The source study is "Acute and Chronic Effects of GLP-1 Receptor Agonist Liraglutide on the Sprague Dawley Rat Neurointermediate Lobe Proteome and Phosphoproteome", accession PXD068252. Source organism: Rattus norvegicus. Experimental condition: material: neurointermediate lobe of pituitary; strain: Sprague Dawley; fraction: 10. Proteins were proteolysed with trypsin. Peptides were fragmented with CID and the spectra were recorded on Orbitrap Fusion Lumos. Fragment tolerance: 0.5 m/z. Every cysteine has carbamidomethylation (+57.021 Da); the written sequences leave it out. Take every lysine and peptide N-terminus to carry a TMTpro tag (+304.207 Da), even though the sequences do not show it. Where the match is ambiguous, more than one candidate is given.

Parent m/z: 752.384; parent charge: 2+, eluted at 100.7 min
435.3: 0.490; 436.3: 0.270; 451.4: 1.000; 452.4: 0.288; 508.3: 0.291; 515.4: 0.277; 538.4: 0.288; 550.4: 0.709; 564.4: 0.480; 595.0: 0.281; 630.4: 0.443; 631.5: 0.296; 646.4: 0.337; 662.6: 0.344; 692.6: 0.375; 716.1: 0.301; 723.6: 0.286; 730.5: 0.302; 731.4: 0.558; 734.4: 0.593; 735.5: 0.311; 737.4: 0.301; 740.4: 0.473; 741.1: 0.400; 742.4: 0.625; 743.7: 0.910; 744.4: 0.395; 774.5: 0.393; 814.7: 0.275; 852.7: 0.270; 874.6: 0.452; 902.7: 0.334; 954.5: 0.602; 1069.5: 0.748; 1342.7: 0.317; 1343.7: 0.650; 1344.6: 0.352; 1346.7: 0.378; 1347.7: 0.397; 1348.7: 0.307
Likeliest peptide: MQQFDDLFR 0.95
Mods: only the fixed ones; Elemental formula: C61[13C]7H103N15[15N]2O19S; Bond coverage: 5 of 8; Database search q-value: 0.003; Species: Rattus norvegicus; Observed mass: 1502.753 Da
Peak annotations: 435.3 [y3+], 550.4 [y4+], 436.3 [b1+], 564.4 [b2+], 692.6 [b3+], 954.5 [b5+], 1069.5 [b6+], 743.7 [prec-H2O++]